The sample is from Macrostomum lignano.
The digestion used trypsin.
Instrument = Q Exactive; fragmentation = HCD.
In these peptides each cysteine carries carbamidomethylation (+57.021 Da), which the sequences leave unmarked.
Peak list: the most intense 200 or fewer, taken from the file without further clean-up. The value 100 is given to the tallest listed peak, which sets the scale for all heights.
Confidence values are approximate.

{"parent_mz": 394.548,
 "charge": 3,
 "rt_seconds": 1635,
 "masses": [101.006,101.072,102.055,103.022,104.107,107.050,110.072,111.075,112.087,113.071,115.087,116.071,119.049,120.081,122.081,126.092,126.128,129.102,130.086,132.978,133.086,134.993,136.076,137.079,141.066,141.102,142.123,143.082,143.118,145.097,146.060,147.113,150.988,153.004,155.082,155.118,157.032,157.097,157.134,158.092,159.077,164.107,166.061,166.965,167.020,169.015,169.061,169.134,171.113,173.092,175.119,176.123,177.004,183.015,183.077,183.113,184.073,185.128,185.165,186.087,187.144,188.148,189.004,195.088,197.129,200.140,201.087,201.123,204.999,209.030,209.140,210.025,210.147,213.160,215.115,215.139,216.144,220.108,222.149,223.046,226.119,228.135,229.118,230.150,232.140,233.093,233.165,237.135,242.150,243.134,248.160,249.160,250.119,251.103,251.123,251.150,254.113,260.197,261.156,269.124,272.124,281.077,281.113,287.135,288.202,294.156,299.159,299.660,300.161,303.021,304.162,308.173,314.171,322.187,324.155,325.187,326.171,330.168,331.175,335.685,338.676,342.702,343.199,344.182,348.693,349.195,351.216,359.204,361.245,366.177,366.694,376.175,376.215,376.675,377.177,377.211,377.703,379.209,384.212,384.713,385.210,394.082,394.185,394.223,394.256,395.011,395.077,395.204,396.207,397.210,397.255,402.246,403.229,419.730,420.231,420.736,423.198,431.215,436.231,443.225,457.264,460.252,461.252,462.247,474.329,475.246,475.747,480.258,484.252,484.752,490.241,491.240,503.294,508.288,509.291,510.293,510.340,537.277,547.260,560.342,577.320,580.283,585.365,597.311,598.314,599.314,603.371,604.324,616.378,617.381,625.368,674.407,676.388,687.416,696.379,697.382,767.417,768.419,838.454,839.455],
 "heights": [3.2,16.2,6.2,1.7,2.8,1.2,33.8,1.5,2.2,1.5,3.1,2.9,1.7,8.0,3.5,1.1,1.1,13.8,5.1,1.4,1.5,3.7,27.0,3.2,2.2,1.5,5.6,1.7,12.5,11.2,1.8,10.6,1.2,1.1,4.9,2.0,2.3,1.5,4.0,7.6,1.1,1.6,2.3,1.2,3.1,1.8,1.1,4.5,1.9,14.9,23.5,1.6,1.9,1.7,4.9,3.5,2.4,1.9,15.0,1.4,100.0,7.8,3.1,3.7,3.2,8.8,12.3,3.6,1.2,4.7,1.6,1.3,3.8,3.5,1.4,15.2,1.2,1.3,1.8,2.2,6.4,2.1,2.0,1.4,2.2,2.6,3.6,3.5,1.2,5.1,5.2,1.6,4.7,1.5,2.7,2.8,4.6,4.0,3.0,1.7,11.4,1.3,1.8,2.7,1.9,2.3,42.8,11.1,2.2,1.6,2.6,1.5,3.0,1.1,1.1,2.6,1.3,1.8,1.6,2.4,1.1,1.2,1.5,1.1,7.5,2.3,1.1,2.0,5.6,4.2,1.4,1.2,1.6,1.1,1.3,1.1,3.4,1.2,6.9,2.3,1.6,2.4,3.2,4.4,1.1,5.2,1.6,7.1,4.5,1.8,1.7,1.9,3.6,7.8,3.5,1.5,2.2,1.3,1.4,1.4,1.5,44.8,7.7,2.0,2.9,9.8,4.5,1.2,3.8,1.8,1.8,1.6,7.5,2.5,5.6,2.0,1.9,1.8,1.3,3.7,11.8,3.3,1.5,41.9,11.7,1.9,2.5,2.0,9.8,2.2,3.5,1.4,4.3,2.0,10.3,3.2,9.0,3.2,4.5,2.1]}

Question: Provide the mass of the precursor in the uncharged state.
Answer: Mass (neutral) 1180.622 Da, computed as (m/z − 1.00728) × 3.

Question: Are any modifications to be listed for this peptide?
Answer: None.

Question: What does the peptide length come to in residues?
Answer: Residues: 11.

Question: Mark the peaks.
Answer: y1 +R 175.119, y2 +E 304.162, y3 +V 403.229, y4 +G 460.252, y5 +H 597.311, y5 2+ 299.159, y6 +V 696.379, y6 2+ 348.693, y7 +A 767.417, y7 2+ 384.212, y8 +A 838.454, y8 2+ 419.730, y9 2+ +E 484.252, b2 +TL 215.139, b3 +E 344.182, y1-NH3 158.092, y2-NH3 287.135, y4-NH3 443.225, y5-NH3 580.283, y9-H2O 2+ 475.246, b2-H2O 197.129, b3-H2O 326.171, a2 187.144, int. AA-CO 115.087, int. GV-CO 129.102, int. AA 143.082, int. AV-CO 143.118, int. GV 157.097, int. AV 171.113, int. EA-CO 173.092, int. EA-H2O 183.077, int. HG 195.088, int. EA 201.087, int. VE-CO 201.123, int. VH-CO 209.140, int. VE 229.118, int. VH 237.135, int. AAV 242.150, int. LE 243.134, int. EAA-H2O 254.113, int. EAA 272.124, int. VHG 294.156, int. AVH 308.173, int. LEA 314.171, int. AAVH 379.209, int. LEAA 385.210, int. HGVE 423.198, immonium E 102.055, immonium H 110.072, immonium R-NH3 112.087, immonium H iso1 111.075, y1 iso1 176.123, a2 iso1 188.148, b2 iso1 216.144, y5 2+ iso1 299.660, y5 2+ iso2 300.161, y6 2+ iso1 349.195, y7 2+ iso1 384.713, y8 2+ iso1 420.231, y8 2+ iso2 420.736, y4 iso1 461.252, y9-H2O 2+ iso1 475.747, y9 2+ iso1 484.752, y5 iso1 598.314, y5 iso2 599.314, y6 iso1 697.382, y7 iso1 768.419, y8 iso1 839.455

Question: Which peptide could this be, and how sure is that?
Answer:
1) TLEAAVHGVER - 99%